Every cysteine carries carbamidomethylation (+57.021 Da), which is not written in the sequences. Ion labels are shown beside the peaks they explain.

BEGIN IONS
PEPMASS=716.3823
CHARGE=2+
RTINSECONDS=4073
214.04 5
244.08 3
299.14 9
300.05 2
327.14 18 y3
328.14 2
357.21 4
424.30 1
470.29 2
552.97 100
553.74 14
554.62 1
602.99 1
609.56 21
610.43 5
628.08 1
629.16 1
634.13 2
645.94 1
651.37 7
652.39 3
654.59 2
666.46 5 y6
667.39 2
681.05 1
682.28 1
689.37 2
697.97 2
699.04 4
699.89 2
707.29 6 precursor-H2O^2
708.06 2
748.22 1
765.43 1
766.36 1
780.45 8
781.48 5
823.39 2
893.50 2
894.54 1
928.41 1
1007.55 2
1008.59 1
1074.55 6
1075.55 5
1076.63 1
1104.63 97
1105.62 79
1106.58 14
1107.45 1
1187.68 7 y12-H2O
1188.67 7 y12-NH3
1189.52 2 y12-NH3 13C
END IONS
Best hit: EPVGGARVELPPNP
Chance of being right: 0.99
Calculated mass: 1430.7518 Da; Precursor error: -1.2 ppm; Neutral mass: 1430.750 Da

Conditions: Proteins were subjected to digestion with trypsin. Dissociation method: CID. Low-resolution MS/MS; allow 0.5 m/z on fragment masses.